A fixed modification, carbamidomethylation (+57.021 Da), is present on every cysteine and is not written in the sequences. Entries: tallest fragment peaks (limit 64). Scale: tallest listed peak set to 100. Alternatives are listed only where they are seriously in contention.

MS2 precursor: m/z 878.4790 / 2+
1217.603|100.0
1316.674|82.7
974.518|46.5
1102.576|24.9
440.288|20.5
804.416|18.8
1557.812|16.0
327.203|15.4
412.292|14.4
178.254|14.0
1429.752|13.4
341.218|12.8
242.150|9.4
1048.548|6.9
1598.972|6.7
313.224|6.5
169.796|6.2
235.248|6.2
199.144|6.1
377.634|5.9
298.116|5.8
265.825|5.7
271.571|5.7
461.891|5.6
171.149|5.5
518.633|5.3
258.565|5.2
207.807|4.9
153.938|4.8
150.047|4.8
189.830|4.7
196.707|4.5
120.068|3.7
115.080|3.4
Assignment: VVGALVDQGIFEELTR[Label:13C(6)15N(4)] (confidence 90%)
PTMs: a heavy SILAC label on R16; Chemical formula: C72[13C]6H128N16[15N]4O25; Calculated monoisotopic mass: 1754.9442 Da; Precursor error: -0.4 ppm; Intensity explained: 77%; Bonds covered: 7 of 15; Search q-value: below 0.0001; From protein: TBC1 domain family member 9B (TBC1D9B, Q66K14); Location: 632-647
Peaks accounted for:
1217.603|100.0 y10
1316.674|82.7 y11
974.518|46.5 y8
1102.576|24.9 y9
440.288|20.5 b5
804.416|18.8 y6
1557.812|16.0 y14
327.203|15.4 b4
412.292|14.4 a5
178.254|14.0 ?
1429.752|13.4 y12
341.218|12.8 internal VGAL
242.150|9.4 internal GAL
1048.548|6.9 ?
1598.972|6.7 ?
313.224|6.5 ?
169.796|6.2 ?
235.248|6.2 ?
199.144|6.1 b2
377.634|5.9 ?
298.116|5.8 ?
265.825|5.7 ?
271.571|5.7 ?
461.891|5.6 ?
171.149|5.5 a2
518.633|5.3 ?
258.565|5.2 ?
207.807|4.9 ?
153.938|4.8 ?
150.047|4.8 ?
189.830|4.7 ?
196.707|4.5 ?
120.068|3.7 ?
115.080|3.4 ?

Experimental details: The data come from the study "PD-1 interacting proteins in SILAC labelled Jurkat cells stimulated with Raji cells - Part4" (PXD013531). Sample: Homo sapiens. Sample details: strain: Jurkat T cells with heavy-labelled Raji B cells; material: PD-1-OST affinity-purified complexes from cell lysate; extract: Strep-Tactin affinity purification. The proteins underwent trypsin digestion. Acquired on Orbitrap Fusion Lumos. Multiply charged fragments may be listed at their singly charged m/z, since the data were charge-deconvoluted.